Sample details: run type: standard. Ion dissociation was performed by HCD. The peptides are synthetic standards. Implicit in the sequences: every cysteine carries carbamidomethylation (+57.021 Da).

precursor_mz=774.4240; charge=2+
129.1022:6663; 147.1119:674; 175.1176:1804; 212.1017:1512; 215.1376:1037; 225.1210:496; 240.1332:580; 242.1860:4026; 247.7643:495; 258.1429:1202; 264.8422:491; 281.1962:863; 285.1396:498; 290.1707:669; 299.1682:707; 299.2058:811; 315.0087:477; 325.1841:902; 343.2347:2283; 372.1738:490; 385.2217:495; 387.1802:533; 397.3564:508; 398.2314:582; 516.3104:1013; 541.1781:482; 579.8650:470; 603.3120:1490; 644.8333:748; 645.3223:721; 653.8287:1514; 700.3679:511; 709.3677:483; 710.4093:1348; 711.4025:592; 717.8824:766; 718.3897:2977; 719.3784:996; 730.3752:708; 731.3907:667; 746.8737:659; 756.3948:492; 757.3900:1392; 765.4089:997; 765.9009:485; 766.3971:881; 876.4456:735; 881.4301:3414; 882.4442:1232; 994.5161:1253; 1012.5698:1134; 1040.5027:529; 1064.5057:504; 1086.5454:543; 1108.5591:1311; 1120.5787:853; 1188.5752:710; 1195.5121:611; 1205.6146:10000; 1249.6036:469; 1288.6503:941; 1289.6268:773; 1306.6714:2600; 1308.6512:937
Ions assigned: {"y1 +R": 175.1176, "y4 +EVL": 516.3104, "y7 +YSD": 881.4301, "y8 +I": 994.5161, "y9 +N": 1108.5591, "y10 +P": 1205.6146, "y10²⁺": 603.3120, "y11 +T": 1306.6714, "y11²⁺": 653.8287, "y12²⁺ +K": 717.8824, "b2 +LK": 242.1860, "b3 +T": 343.2347, "y6-H2O": 700.3679, "y10-NH3": 1188.5752, "y11-H2O": 1288.6503, "y11-NH3": 1289.6268, "y11-H2O²⁺": 644.8333, "y11-NH3²⁺": 645.3223, "y12-NH3²⁺": 709.3677, "p-H2O²⁺": 765.4089, "p-NH3²⁺": 765.9009, "internal PN": 212.1017, "internal PNI": 325.1841, "p-NH3²⁺ iso1": 766.3971}
Proposed sequence: LKTPNIYSDEVLR (prob. 0.99)
Formula: C69H114N18O22; Calculated mass: 1546.8355 Da; Precursor error: -1.3 ppm; Cleavages seen: 8 of 12; Neutral mass: 1546.833 Da; Order taken from the database: Y7-D9, E10-L12